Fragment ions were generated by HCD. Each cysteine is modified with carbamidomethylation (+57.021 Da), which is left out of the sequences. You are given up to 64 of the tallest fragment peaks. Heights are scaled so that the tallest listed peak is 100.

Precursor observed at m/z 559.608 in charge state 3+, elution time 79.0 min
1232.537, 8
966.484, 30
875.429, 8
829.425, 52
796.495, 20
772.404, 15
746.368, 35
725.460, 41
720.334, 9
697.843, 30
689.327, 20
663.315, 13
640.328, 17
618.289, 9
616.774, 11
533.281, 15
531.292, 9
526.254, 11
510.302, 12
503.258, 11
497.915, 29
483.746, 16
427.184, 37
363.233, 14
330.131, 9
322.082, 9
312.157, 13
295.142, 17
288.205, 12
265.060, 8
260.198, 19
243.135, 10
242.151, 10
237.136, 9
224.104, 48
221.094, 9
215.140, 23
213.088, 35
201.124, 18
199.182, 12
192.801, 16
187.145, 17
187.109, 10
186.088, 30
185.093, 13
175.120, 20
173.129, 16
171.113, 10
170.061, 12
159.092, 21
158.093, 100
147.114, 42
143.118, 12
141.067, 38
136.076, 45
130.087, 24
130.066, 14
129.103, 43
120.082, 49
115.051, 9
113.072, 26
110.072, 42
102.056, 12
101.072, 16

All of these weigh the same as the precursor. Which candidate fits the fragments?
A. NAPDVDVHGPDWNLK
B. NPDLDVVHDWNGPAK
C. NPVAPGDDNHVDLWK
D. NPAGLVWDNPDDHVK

A; NAPDVDVHGPDWNLK. Compare the matched b and y ions: 11 for A, 1 for B, 1 for C and 2 for D.

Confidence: firm, 99%
Fragment assignments: 147.114 is y1 | 260.198 is y2 | 772.404 is y6 | 829.425 is y7 | 966.484 is y8 | 483.746 is y8^2+ | 533.281 is y9^2+ | 640.328 is y11^2+ | 697.843 is y12^2+ | 746.368 is y13^2+ | 497.915 is y13^3+ | 186.088 is b2 | 129.103 is y1-H2O | 130.087 is y1-NH3 | 689.327 is y12-NH3^2+ | 158.093 is a2 | 312.157 is int. PDV | 330.131 is int. DVD | 427.184 is int. PDVD | 526.254 is int. PDVDV | 663.315 is int. PDVDVH | 110.072 is imm. H | 159.092 is imm. W